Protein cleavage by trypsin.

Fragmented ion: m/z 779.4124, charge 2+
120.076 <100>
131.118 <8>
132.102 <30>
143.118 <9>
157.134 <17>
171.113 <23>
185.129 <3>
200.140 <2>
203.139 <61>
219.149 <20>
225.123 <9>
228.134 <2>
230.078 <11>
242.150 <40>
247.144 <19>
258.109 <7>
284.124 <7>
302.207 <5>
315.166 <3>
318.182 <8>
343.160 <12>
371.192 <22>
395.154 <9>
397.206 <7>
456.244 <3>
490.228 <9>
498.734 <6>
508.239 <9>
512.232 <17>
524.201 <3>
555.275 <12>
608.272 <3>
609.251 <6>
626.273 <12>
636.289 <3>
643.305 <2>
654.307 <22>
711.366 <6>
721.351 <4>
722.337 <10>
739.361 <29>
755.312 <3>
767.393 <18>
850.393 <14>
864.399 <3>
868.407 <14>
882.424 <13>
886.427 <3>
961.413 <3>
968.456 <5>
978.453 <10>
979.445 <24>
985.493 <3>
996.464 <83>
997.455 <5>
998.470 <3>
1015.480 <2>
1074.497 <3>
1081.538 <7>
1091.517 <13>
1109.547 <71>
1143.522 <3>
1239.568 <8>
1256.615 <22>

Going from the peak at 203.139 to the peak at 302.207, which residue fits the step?
The difference is 99.068, which corresponds to valine (V), residue mass 99.068.

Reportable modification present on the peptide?
Modifications to report: none.

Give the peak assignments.
y_1+ +I 132.10
y_2+ +A 203.14
y_3+ +V 302.21
b_2+ +LQ 242.15
b_3+ +E 371.19
b_6+ +PDA 654.31
b_7+ +L 767.39
b_8+ +D 882.42
b_9+ +N 996.46
b_10+ +I 1109.55
b_11+ +F 1256.62
y_2-H2O+ 185.13
b_2-NH3+ 225.12
b_9-H2O+ 978.45
b_9-NH3+ 979.45
internal-VA-CO 143.12
internal-VA 171.11
internal-NI-CO 200.14
internal-FV-CO 219.15
internal-NI 228.13
internal-DN 230.08
internal-FV 247.14
internal-QE 258.11
internal-PDA 284.12
internal-FVA 318.18
internal-LDN 343.16
internal-PDAL 397.21
internal-LDNI 456.24
internal-DNIF 490.23
internal-PDALD 512.23
internal-PDALDN 626.27

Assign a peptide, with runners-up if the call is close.
LQEPDALDNIFVAI [very strong]